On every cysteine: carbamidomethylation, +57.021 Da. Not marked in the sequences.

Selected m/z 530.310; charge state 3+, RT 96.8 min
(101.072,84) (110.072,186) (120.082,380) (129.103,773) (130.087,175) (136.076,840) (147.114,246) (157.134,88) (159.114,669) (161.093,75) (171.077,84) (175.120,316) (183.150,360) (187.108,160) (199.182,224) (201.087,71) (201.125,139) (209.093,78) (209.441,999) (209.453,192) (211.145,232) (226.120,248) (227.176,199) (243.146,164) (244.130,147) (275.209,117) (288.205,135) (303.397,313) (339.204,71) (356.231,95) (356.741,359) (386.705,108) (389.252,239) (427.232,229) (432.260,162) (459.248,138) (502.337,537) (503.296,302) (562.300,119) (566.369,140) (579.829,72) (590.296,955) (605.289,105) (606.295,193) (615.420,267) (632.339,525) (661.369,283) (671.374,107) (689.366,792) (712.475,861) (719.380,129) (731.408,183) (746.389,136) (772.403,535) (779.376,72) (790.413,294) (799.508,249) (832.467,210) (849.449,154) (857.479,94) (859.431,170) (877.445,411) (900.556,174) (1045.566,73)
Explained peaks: 147.114 y_1 +K; 275.209 y_2 +K; 389.252 y_3 +N; 502.337 y_4 +I; 615.420 y_5 +I; 712.475 y_6 +P; 356.741 y_6 2+; 799.508 y_7 +S; 900.556 y_8 +T; 427.232 b_3 +(fo)-LRE; 590.296 b_4 +Y; 689.366 b_5 +V; 790.413 b_6 +T; 877.445 b_7 +S; 129.103 y_1-H2O; 130.087 y_1-NH3; 772.403 b_6-H2O; 386.705 b_6-H2O 2+; 859.431 b_7-H2O; 562.300 a_4; 661.369 a_5; 849.449 a_7; 183.150 internal-PI-CO; 199.182 internal-II-CO; 201.125 internal-VT; 211.145 internal-PI; 227.176 internal-II; 243.146 internal-NK; 356.231 internal-INK; 566.369 internal-PIINK; 136.076 imm. Y
Peptide: (fo)-LREYVTSPIINKK (0.75); else another sequence or form (0.25)
Observed mass: 1587.908 Da

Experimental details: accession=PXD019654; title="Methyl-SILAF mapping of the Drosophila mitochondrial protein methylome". The sample was taken from Drosophila melanogaster. The protease here was trypsin. Precursors were fragmented using HCD.